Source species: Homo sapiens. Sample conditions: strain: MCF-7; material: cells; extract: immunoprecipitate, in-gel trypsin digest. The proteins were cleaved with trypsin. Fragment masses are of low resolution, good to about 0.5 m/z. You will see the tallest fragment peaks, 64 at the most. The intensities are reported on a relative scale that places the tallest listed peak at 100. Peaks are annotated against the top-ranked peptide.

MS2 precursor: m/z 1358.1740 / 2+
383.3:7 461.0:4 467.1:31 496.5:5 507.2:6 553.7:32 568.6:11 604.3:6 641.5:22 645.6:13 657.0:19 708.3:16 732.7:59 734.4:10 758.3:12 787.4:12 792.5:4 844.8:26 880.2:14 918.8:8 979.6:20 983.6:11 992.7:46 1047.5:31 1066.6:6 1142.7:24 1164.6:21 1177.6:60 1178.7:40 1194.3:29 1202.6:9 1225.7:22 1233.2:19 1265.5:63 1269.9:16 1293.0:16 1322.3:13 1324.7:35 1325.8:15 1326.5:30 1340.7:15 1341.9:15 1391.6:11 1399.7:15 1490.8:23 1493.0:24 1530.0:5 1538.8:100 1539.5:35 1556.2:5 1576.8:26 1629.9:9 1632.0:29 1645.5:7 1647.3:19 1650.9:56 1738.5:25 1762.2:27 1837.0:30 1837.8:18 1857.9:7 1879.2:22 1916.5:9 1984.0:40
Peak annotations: 645.6 = y6, 732.7 = y7, 992.7 = y9, 1177.6 = y11, 1391.6 = y13, 1490.8 = y14, 1650.9 = y15, 1879.2 = y17, 1265.5 = y24^2, 641.5 = b7, 1225.7 = b12, 1324.7 = b13, 1538.8 = b15, 1837.0 = b18, 1984.0 = b19, 1047.5 = b11-H2O, 1178.7 = y11 13C, 1325.8 = b13 13C, 1837.8 = b18 13C
Peptide matches:
* GEGQGLVPVVEC(cam)VVDGQLFSGSQTPR (highly likely)
Mods: carbamidomethylation on C12; Chemical formula: C116H187N33O40S; Theoretical neutral mass: 2714.3334 Da; Bonds covered: 11 of 25; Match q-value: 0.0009; Organism: Homo sapiens; Observed mass: 2714.333 Da; Residues whose order the peaks leave open: G1-E2, G3-V7, P8-V9, V10-E11, V14-D15, G16-Q17, G21-R26